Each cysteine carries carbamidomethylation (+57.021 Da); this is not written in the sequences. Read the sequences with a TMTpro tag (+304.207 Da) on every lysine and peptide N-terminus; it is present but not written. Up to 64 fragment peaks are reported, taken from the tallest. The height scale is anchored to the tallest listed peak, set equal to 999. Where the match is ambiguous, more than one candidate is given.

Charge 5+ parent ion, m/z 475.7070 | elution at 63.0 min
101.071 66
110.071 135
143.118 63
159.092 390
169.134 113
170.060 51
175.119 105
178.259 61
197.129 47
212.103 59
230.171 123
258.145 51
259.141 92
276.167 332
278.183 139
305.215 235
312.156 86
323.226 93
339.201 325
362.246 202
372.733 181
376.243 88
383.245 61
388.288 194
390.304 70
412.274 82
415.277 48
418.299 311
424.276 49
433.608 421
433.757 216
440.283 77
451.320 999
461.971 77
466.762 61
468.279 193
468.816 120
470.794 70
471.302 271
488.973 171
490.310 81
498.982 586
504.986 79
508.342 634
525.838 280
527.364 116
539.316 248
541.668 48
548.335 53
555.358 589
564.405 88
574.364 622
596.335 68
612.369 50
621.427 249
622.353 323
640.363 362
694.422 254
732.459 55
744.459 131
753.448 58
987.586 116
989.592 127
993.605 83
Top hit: IHPVDKLTIQGLK
Estimated confidence: 99%
Other contenders: none close
PTMs: only the fixed ones; Share of listed intensity explained: 37%; Cleavages seen: 10 of 12; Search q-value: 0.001; Taxon: Mus musculus; Observed mass: 2373.499 Da; Residues whose order the peaks leave open: P3-V4, I9-Q10
Identified fragments:
* 451.320 = y1 +K
* 564.405 = y2 +L
* 621.427 = y3 +G
* 418.299 = b1 +I
* 555.358 = b2 +H
* 278.183 = b2 2+
* 376.243 = b4 2+ +PV
* 433.757 = b5 2+ +D
* 433.608 = b6 3+ +K
* 471.302 = b7 3+ +L
* 504.986 = b8 3+ +T
* 732.459 = y4-NH3
* 390.304 = a1
* 527.364 = a2
* 312.156 = int(PVD)
* 744.459 = int(PVDK)
* 101.071 = immonium Q
* 110.071 = immonium H
* 305.215 = tag ion

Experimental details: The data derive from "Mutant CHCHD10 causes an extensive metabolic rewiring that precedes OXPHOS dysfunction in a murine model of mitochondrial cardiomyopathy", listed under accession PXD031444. Organism of origin: Mus musculus. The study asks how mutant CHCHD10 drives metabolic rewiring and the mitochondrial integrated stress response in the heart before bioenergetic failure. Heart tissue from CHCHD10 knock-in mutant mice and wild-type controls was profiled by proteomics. Proteolysis: trypsin. Acquired on Orbitrap Fusion Lumos with HCD.